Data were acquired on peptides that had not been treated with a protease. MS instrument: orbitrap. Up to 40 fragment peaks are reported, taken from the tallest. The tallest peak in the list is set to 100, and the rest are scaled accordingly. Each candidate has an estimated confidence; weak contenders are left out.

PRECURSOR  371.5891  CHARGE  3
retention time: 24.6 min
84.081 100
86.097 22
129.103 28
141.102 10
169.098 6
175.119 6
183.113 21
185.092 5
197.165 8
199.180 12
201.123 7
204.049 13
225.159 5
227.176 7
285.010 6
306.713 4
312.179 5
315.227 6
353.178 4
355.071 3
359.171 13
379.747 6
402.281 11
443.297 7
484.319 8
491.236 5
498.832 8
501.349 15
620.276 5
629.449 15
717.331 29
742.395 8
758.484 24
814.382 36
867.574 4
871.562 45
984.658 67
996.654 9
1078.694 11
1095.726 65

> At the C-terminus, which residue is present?
Residue: valine (V).

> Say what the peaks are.
mz,ion
402.28,y(3) +RKV
501.35,y(4) +V
629.45,y(5) +K
315.23,y(5)^2
758.48,y(6) +E
379.75,y(6)^2
871.56,y(7) +L
984.66,y(8) +L
484.32,b(4)
306.71,b(5)^2 +K
867.57,b(7) +VR
225.16,b(2)-NH3
84.08,immonium K-NH3
86.10,immonium L/I

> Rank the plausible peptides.
KLLEKVRKV 99%

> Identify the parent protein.
Caveolae-associated protein 1 (CAVIN1, Q6NZI2), residues 109 to 117.

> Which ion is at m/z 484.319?
m/z 484.319 represents b(4), namely the first 4 residues (KLLE), charge 1+.